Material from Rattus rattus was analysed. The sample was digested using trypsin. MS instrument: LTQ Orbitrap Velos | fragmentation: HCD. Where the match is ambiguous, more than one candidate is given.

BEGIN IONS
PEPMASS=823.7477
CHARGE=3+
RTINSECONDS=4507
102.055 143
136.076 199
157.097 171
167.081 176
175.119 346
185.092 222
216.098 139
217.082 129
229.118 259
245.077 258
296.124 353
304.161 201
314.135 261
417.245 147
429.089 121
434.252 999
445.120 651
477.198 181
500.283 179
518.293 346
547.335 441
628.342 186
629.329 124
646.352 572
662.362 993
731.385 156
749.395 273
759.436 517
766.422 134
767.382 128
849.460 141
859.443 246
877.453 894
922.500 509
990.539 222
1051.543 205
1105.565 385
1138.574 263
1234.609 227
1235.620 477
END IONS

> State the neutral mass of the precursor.
Computed: 2468.221 Da. Method: (m/z − 1.00728) × 3.

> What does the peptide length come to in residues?
It has 18 residues.

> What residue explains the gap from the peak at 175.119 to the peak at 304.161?
The residue matching the gap of 129.042 is glutamate (E), residue mass 129.043.

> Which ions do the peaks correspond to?
175.119 is y1+ +R, 304.161 is y2+ +E, 417.245 is y3+ +L, 518.293 is y4+ +T, 646.352 is y5+ +Q, 759.436 is y6+ +I, 922.500 is y7+ +Y, 1051.543 is y8+ +E, 1138.574 is y9+ +S, 1235.620 is y10+ +P, 434.252 is b1+ +[+304.2054]-E, 547.335 is b2+ +L, 662.362 is b3+ +D, 749.395 is b4+ +S, 877.453 is b5+ +Q, 990.539 is b6+ +L, 1105.565 is b7+ +D, 1234.609 is b8+ +E, 500.283 is y4-H2O+, 628.342 is y5-H2O+, 629.329 is y5-NH3+, 731.385 is b4-H2O+, 859.443 is b5-H2O+, 849.460 is a5+, 157.097 is int. PS-CO, 167.081 is int. PS-H2O, 185.092 is int. PS, 216.098 is int. SQ, 217.082 is int. SE, 229.118 is int. LD, 245.077 is int. DE, 296.124 is int. EPS-H2O, 314.135 is int. EPS, 477.198 is int. PSEY, 102.055 is Imm-E, 136.076 is Imm-Y

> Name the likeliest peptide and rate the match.
- [+304.2054]-ELDSQLDEPSEYIQTLER: high, 99%

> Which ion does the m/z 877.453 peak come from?
The peak at m/z 877.453 comes from b5+, that is, the first 5 residues (ELDSQ), charge 1+.

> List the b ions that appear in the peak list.
b1, b2, b3, b4, b5, b6, b7 and b8.